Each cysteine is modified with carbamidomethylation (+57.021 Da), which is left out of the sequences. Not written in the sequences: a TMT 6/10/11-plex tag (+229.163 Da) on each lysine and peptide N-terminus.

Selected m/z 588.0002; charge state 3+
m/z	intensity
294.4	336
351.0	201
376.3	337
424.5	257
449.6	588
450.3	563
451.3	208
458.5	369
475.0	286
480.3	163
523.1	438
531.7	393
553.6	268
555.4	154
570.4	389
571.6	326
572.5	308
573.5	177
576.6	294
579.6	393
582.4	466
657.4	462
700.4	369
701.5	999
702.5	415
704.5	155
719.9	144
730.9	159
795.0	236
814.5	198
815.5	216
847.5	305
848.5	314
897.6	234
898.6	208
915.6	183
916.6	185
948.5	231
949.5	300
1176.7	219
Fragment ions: {"450.3": "y3 +FQR", "294.4": "y4²⁺ +H", "700.4": "y5 +L", "351.0": "y5²⁺", "847.5": "y6 +F", "424.5": "y6²⁺", "948.5": "y7 +T", "475.0": "y7²⁺", "701.5": "b4", "814.5": "b5 +L", "915.6": "b6 +T", "458.5": "b6²⁺", "730.9": "b10²⁺", "570.4": "y4-NH3", "555.4": "b3-NH3", "897.6": "b6-H2O", "449.6": "b6-H2O²⁺", "579.6": "b8-H2O²⁺", "531.7": "y8²⁺ or b7²⁺", "582.4": "precursor-H2O³⁺", "451.3": "y3 13C", "702.5": "b4 13C"}
Top hit: ITQELTFLHFQR
Chance of being right: 99%
Runners-up: none
Chemical formula: C79[13C]4H129N20[15N]O21 | Precursor error: +0.6 ppm | Intensity explained: 62% | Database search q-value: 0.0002 | Organism: Homo sapiens | Neutral mass: 1760.979 Da | Order taken from the database: I1-E4, Q11-R12

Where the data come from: This one is from Homo sapiens. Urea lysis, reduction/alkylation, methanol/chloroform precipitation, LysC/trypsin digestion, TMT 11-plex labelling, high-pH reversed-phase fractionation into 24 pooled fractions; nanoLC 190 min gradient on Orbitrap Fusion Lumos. Conditions of this sample: run type: fraction series; strain: Jurkat; material: cells; health: T-cell acute lymphoblastic leukemia cell line; time: 4 hours; tmt channels: vehicle (DMSO) x3, ALV1 1 µM, ALV2 1 µM; fraction: 24. Digest: trypsin. The instrument in this experiment was Orbitrap Fusion Lumos; ions were fragmented by CID. Fragments were measured at unit resolution, so match them within 0.5 m/z.